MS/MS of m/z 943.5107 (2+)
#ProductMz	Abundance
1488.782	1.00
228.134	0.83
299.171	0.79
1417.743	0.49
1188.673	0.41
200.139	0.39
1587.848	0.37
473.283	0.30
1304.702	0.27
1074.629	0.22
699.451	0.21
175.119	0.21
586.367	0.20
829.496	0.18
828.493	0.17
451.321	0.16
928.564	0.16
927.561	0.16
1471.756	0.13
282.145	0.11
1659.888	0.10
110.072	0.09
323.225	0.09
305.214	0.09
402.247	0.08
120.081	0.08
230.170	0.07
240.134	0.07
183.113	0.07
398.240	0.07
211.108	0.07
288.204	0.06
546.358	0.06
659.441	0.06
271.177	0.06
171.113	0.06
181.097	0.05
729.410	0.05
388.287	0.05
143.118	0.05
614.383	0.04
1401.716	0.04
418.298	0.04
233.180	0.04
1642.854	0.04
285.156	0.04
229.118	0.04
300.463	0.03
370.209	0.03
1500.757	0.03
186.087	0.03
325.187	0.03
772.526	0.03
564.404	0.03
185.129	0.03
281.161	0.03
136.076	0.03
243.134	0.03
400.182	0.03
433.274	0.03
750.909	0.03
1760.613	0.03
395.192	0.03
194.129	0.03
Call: NLAVANDNFVELIANLR (99%)
Modifications: none | Formula: C83H136N24O26 | Theoretical neutral mass: 1885.0058 Da | Precursor error: +0.6 ppm | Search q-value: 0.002 | Source protein: Programmed cell death 6-interacting protein-like (LOC103061131, A0A9F2WI52) | Measured neutral mass: 1885.007 Da | Stretches of unproven order: N1-L2, N6-D7
What each peak is: y1+ = 175.119, y2+ = 288.204, y3+ = 402.247, y4+ = 473.283, y5+ = 586.367, y6+ = 699.451, y7+ = 828.493, y8+ = 927.561, y9+ = 1074.629, y10+ = 1188.673, y12+ = 1417.743, y13+ = 1488.782, y14+ = 1587.848, b2+ = 228.134, b3+ = 299.171, b4+ = 398.240, y13-NH3+ = 1471.756, b2-NH3+ = 211.108, b3-H2O+ = 281.161, b3-NH3+ = 282.145, a2+ = 200.139, a3+ = 271.177, AV-CO internal = 143.118, AV internal = 171.113, LA internal = 185.129, AN internal = 186.087, VE internal = 229.118, EL internal = 243.134, VAN internal = 285.156, VAND internal = 400.182, imm. F = 120.081, y7+ iso1 = 829.496, y8+ iso1 = 928.564

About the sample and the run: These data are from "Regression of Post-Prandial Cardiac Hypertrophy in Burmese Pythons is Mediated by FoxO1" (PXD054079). The origin of the sample is Python bivittatus. Proteins were digested with trypsin. Instrument of acquisition: Q Exactive HF-X. The software merged each recognised isotope cluster into one peak at charge 1.